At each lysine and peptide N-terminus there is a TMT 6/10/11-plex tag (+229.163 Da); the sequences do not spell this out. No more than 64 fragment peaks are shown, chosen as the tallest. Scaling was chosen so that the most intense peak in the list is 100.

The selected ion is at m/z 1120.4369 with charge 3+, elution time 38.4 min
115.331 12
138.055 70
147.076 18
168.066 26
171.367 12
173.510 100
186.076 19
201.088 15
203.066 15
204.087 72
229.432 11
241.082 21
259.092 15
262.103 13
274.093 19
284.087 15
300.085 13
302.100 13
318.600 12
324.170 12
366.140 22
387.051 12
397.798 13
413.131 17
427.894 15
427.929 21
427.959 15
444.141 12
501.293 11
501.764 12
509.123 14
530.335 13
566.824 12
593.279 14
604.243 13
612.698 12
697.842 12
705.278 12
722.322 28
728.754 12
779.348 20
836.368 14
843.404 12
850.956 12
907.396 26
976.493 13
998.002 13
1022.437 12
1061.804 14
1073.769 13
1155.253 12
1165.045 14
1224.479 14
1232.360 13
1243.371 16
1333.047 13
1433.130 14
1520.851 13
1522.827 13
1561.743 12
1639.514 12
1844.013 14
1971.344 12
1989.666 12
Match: M(+15.99)ESEGGADDSAEEGDLLDDDDNEDRGDDQ
Estimated probability: 90%
Mods: oxidation on M1 | Formula: C125[13C]4H196N35[15N]O67S | Theoretical neutral mass: 3358.2862 Da | Precursor mass error: +0.8 ppm | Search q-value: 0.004 | From protein: Heterogeneous nuclear ribonucleoproteins C1/C2 (HNRNPC, P07910) | Residues: 251-279 | Protein's organism: Homo sapiens | Measured neutral mass: 3358.289 Da | Termini: one end was not made by the enzyme | Order not shown by the fragments: M1-S3, D9-S10, A11-E23, D24-D27
Explained peaks: y1 at 147.076, y2 at 262.103, b3 at 593.279, y6 at 705.278, b4 at 722.322, b5 at 779.348, b6 at 836.368, b7-CH4SO at 843.404, b7 at 907.396, b8 at 1022.437, b10 at 1224.479

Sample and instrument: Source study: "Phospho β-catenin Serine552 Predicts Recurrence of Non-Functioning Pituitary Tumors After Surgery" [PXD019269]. Organism: Homo sapiens. Sample conditions: material: pituitary tumour tissue; clinical group: non-functioning pituitary tumour; extract: TiO2 phosphopeptide enrichment; tmt channels: non-invasive/non-recurrent (126), invasive (127, 129), recurrent (130); fraction: bRPLC fraction 8. For digestion, trypsin was used. Run on LTQ Orbitrap, fragmented with HCD.